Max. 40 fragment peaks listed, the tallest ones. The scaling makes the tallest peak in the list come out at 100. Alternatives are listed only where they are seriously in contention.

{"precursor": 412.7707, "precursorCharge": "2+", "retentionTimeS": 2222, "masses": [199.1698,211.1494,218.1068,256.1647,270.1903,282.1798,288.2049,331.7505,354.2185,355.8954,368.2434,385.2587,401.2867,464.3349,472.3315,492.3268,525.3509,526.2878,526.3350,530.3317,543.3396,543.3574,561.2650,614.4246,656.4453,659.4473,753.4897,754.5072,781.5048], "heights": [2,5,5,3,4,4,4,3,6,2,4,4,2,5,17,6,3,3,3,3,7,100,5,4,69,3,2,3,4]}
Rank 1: APLAALLR
Probability correct: 99%
Modified residues: none
Elemental formula: C38H69N11O9
Matched intensity: 73%
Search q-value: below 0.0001
Neutral mass: 823.527 Da
Residues the ladder does not order: L7-R8
Ion assignments:
m/z 256.1647: int. LAA
m/z 270.1903: y2-H2O
m/z 282.1798: b3
m/z 288.2049: y2
m/z 401.2867: y3
m/z 472.3315: y4
m/z 526.3350: y5-NH3
m/z 543.3574: y5
m/z 656.4453: y6
m/z 753.4897: y7

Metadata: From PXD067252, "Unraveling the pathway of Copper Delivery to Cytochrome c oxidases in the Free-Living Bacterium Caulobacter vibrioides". The sample was sourced from Caulobacter vibrioides NA1000. Conditions of this sample: strain: NA1000; material: whole cells. Digestion: trypsin. Acquisition instrument: timsTOF Pro.